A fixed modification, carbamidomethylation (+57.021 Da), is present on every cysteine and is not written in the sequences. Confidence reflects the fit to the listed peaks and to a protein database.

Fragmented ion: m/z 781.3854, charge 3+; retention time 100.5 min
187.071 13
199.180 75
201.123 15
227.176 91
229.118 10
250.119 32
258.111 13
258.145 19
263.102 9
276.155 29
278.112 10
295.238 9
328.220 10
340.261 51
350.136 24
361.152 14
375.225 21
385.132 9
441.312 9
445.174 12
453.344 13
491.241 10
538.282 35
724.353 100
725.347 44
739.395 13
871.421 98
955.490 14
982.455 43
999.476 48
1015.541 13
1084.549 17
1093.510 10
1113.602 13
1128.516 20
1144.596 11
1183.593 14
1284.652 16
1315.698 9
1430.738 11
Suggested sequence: LLLLTNGESGDTEQFGEYVEK [99%]
Modifications: none; Molecular formula: C103H160N24O38; Theoretical neutral mass: 2341.1325 Da; Mass error: +0.8 ppm; Intensity explained: 71%; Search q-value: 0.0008; Species: Ramazzottius varieornatus; Stretches of unproven order: T5-T12, G16-E17, E20-K21
Labelled peaks:
internal-GE	187.071
a2	199.180
internal-VE-CO	201.123
b2	227.176
internal-VE	229.118
internal-EQ	258.111
y2-H2O	258.145
y2	276.155
b3	340.261
internal-GEY	350.136
y3	375.225
b4	453.344
y8-H2O++	491.241
y4	538.282
y6	724.353
y7	871.421
y8-NH3	982.455
y8	999.476
y9	1128.516

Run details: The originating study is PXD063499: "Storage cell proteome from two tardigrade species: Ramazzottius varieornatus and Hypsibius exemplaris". Organisms in this study: Ramazzottius varieornatus and Hypsibius exemplaris. Two tardigrade species with different desiccation tolerance were compared by proteomics of their isolated storage cells, aiming to identify protein differences that could explain the tolerance disparity. Storage cells were isolated from starved adult animals of each species. Conditions of this sample: material: storage cells; treatment: starved 48 h. Protease used: trypsin. Instrument and fragmentation method: Orbitrap Exploris 480, HCD.